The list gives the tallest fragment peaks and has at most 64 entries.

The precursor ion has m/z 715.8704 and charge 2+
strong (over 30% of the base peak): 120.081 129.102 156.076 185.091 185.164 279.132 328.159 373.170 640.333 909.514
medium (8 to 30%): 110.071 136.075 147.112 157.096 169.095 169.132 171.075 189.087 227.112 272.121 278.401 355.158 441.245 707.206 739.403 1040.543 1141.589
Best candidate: STTTMGLVQALTAH, firm
Calculated mass: 1429.7235 Da | Bond coverage: 10 of 13 | Protein: C-1-tetrahydrofolate synthase, cytoplasmic (ADE3, P07245) | Taxon: Saccharomyces cerevisiae | Measured neutral mass: 1429.726 Da | Stretches of unproven order: S1-T2, G6-L7, Q9-A10
Fragment assignments: imm(H) at 110.071; y1 at 156.076; b2-H2O at 171.075; b2 at 189.087; y2 at 227.112; b3-H2O at 272.121; y3 at 328.159; b4-H2O at 373.170; y4 at 441.245; y6 at 640.333; y7 at 739.403; y9 at 909.514; y10 at 1040.543; y11 at 1141.589

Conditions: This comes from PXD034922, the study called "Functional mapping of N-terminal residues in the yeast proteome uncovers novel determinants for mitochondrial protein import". This one is from Saccharomyces cerevisiae. Sample conditions: strain: BY4741; material: cells; genotype: NAT3-protein A tagged; treatment: bait Nat3p (NatB); extract: IgG affinity purification of translating ribosomes (sel-TRAP). Digestion: trypsin. Fragment spectra were generated by HCD and measured on Q Exactive.